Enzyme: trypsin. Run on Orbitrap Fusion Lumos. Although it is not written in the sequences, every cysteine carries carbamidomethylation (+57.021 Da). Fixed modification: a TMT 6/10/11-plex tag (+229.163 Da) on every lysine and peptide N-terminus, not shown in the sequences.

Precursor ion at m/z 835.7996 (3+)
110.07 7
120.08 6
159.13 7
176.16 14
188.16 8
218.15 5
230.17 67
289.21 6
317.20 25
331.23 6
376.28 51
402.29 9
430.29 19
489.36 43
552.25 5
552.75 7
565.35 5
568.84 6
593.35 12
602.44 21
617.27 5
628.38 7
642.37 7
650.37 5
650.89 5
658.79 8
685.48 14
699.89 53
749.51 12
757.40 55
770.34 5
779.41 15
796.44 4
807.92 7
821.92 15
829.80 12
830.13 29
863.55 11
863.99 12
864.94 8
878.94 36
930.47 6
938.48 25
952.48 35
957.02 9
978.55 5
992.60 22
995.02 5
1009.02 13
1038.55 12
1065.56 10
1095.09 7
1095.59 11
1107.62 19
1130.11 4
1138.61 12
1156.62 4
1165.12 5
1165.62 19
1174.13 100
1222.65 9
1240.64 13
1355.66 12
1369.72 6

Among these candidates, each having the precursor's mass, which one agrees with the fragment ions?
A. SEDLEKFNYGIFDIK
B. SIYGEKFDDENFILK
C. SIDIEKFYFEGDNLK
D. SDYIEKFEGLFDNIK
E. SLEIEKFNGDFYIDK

B, peptide SIYGEKFDDENFILK.

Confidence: very high
Peaks accounted for:
120.08: imm. F
230.17: tag ion
289.21: a1
317.20: b1
376.28: y1
402.29: a2
430.29: b2
489.36: y2
565.35: a3
568.84: b6++
593.35: b3
602.44: y3
642.37: b7++
650.37: b4
699.89: b8++
749.51: y4
757.40: b9++
779.41: b5
821.92: b10++
829.80: precursor-H2O+++
830.13: precursor-NH3+++
863.55: y5
863.99: y10++
878.94: b11++
952.48: b12++
957.02: y12++
992.60: y6
1009.02: b13++
1038.55: y13++
1065.56: b14++
1095.09: y14++
1095.59: y14++ 13C
1107.62: y7
1222.65: y8
1369.72: y9